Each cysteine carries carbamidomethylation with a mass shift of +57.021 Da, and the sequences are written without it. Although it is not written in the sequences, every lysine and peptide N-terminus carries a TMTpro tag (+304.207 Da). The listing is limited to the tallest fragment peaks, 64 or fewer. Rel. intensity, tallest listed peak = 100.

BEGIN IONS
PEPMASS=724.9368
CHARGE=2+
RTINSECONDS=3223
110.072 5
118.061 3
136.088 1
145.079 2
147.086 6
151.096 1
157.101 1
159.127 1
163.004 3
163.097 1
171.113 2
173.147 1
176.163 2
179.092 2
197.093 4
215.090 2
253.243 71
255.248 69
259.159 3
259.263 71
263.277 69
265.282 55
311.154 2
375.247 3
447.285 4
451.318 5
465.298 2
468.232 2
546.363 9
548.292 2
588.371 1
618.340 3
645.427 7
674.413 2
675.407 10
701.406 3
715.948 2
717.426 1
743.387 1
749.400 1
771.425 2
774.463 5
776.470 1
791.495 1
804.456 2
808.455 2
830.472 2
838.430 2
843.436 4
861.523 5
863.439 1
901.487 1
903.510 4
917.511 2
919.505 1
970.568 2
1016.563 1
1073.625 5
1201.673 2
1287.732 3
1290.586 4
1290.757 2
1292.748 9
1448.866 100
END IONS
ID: AAVVESHK (fairly confident)
PTMs: only the fixed ones
Formula: C52[13C]14H111N13[15N]4O18
Precursor error: -3.7 ppm
From protein: Glutathione reductase (Gsr, A0A3L7IJ87)
Position in protein: 66-73
Protein's organism: Cricetulus griseus
Stretches of unproven order: none
What each peak is:
mz,ion
1448.87,p
675.41,y3
546.36,b3
645.43,b4
774.46,b5
1073.63,y7
451.32,y1
110.07,immonium H
447.29,b2
903.51,y5
715.95,p-H2O 2+
804.46,y4
588.37,y2

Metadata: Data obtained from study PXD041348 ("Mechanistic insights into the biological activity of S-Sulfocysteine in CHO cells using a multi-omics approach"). The biological material was derived from Cricetulus griseus. Recorded for this sample: run type: fraction series; strain: CHO-K1 GS; material: cells; extract: tryptic peptides, high pH reversed-phase fraction; fraction: fraction 3. Protease for the digest: trypsin. Source instrument: timsTOF Pro.